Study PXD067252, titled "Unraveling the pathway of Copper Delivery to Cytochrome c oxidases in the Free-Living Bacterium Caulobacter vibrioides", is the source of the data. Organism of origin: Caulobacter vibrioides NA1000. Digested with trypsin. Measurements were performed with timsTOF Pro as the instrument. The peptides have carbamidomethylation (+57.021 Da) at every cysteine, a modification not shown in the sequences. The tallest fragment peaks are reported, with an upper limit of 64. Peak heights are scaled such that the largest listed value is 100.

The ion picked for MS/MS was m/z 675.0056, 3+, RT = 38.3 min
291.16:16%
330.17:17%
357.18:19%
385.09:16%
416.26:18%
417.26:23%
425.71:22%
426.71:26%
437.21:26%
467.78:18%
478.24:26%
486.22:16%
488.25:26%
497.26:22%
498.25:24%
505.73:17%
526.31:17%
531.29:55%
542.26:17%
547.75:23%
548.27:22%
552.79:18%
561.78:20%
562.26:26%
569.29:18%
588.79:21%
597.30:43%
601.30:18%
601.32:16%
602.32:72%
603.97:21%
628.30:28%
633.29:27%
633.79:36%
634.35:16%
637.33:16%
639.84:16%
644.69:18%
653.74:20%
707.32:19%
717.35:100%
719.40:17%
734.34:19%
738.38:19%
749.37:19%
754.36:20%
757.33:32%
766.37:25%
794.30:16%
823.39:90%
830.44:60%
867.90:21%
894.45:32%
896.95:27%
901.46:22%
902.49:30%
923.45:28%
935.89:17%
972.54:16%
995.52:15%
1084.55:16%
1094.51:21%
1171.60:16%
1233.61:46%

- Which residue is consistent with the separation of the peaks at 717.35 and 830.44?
  Measured gap 113.09 versus residue mass 113.08: a match to leucine or isoleucine (L/I).

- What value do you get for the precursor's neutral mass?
  M = (m/z − 1.00728) × 3 = 2021.995 Da.

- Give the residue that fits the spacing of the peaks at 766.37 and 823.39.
  A residue mass of 57.02, that of glycine (G), matches the observed gap of 57.02.

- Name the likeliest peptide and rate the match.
  1) LGHETVEGVAEALDADGALR | 99%

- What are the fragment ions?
  y7 = 717.35, b8 = 823.39, y6 = 602.32, y8 = 830.44, y5 = 531.29, b12++ = 597.30, b10-H2O++ = 488.25, b4 = 437.21, b7 = 766.37, b10++ = 497.26, y9 = 901.46, b11++ = 561.78, int EGVA = 357.18, y4 = 416.26, int ETV = 330.17, y11-H2O++ = 542.26, b6 = 637.33

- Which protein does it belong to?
  biotin--[biotin carboxyl-carrier protein] ligase (CCNA_02014, A0A0H3C9M0), residues 210 to 229.

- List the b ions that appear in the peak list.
  b4, b6, b7, b8, b10, b11 and b12.